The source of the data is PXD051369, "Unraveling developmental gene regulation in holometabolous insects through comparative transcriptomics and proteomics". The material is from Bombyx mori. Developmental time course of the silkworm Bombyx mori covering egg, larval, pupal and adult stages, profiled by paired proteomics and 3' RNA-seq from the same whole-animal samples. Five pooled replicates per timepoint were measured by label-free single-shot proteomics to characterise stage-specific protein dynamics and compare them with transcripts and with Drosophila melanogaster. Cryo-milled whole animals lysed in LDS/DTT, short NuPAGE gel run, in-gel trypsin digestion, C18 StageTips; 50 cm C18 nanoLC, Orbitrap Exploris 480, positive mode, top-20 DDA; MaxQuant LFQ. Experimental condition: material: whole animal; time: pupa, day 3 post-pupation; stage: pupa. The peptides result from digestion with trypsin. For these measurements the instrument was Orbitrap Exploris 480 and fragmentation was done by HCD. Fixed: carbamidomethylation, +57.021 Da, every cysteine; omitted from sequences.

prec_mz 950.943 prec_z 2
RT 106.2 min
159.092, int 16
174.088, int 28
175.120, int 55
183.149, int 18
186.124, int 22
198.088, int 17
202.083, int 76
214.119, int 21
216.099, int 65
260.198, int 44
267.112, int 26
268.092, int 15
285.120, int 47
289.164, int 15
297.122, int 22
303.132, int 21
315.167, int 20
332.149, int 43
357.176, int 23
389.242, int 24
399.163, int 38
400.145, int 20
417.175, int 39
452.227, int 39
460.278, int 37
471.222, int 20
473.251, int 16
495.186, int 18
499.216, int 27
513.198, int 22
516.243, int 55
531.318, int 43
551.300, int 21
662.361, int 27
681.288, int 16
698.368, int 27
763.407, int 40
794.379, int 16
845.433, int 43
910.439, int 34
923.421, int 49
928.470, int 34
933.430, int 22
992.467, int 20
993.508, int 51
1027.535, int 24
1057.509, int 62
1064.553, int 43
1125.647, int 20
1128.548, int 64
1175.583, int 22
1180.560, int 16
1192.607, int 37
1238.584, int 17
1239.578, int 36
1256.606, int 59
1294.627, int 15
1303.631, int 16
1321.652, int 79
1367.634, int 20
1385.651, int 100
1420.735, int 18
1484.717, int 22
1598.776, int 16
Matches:
1) NSTNVEQAFM(ox)TMAAEIK: high, 99%
Modifications: oxidation on M10; Bonds covered: 14 of 16; Source protein: Rab1 protein (rabB, O16143); Neutral mass: 1899.871 Da; Order not fixed by the main ion series: N1-S2, I16-K17
Ions assigned:
1385.651	y12
1321.652	y12-CH4SO
202.083	b2
216.099	int. TN
1128.548	y10
1057.509	y9
1256.606	y11
516.243	b5
993.508	y9-CH4SO
285.120	b3-H2O
260.198	y2
1064.553	y10-CH4SO
531.318	y5
763.407	y7
417.175	b4
399.163	b4-H2O
460.278	y4
1192.607	y11-CH4SO
1239.578	y11-NH3
910.439	y8
174.088	a2
499.216	b5-NH3
662.361	y6
389.242	y3
357.176	int. VEQ
186.124	int. NV-CO
1484.717	y13
303.132	b3
214.119	int. NV
471.222	int. NVEQ
315.167	int. TNV
400.145	b4-NH3
1367.634	y12-H2O
198.088	int. TN-H2O
1598.776	y14